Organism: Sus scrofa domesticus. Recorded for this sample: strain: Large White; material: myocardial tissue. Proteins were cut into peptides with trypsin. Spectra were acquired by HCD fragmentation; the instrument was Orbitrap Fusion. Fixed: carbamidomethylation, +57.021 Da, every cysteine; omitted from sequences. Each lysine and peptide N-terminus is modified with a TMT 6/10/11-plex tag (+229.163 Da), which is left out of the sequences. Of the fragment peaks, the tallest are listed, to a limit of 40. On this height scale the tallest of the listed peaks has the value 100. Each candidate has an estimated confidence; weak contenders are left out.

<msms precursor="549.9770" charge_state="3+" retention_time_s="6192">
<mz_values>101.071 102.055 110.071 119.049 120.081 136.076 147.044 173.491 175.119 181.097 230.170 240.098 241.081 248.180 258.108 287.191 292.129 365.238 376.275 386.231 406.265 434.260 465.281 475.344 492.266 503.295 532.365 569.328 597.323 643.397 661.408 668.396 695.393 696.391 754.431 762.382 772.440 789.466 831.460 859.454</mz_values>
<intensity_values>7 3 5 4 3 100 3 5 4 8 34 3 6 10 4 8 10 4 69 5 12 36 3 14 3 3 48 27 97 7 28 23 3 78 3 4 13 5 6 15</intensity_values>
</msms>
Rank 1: GFYVYQEGVK (almost certain, 99%)
Elemental formula: C73[13C]8H120N14[15N]2O20
Calculated mass: 1646.9074 Da
Error: +1.1 ppm
Share of listed intensity explained: 90%
Bond coverage: 9 of 9
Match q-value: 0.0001
Order not shown by the fragments: none
Assigned peaks: 101.071 imm Q | 102.055 imm E | 120.081 imm F | 136.076 imm Y | 230.170 intact tag | 240.098 int(QE-H2O) | 258.108 int(QE) | 287.191 b1 | 292.129 int(YQ) | 376.275 y1 | 386.231 y5-H2O^2 | 406.265 a2 | 434.260 b2 | 475.344 y2 | 532.365 y3 | 569.328 a3 | 597.323 b3 | 643.397 y4-H2O | 661.408 y4 | 668.396 a4 | 696.391 b4 | 772.440 y5-NH3 | 789.466 y5 | 831.460 a5 | 859.454 b5